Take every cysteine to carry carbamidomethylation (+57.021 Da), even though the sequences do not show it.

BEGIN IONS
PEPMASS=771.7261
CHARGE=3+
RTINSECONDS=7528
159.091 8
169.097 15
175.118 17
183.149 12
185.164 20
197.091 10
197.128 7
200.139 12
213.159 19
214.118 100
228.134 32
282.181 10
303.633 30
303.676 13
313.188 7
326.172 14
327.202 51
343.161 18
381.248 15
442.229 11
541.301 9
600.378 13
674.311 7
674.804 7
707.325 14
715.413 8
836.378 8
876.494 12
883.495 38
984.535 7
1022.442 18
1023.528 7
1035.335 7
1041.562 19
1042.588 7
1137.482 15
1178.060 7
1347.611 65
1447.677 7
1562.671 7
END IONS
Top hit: VNLVVNLDVPLDWETYMHR
Reliability: strong, 90%
PTMs: none
Theoretical neutral mass: 2312.1623 Da
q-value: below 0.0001
Species: Homo sapiens
Measured neutral mass: 2312.156 Da
Fragment matches:
214.118,b2
1347.611,y10
327.202,b3
228.134,NL internal
185.164,LV-CO internal
213.159,LV internal
343.161,NLD internal
1022.442,y7
175.118,y1
1137.482,y8
707.325,y5
326.172,PLD internal
200.139,NL-CO internal
442.229,VNLD internal
197.091,b2-NH3
836.378,y6
159.091,W immonium
674.311,y10 2+
197.128,VP internal
313.188,VVN internal

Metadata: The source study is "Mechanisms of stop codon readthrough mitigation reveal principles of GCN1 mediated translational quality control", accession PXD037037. The study covers Caenorhabditis elegans and Homo sapiens. Digestion enzyme: trypsin. Run on Q Exactive HF, fragmented with HCD.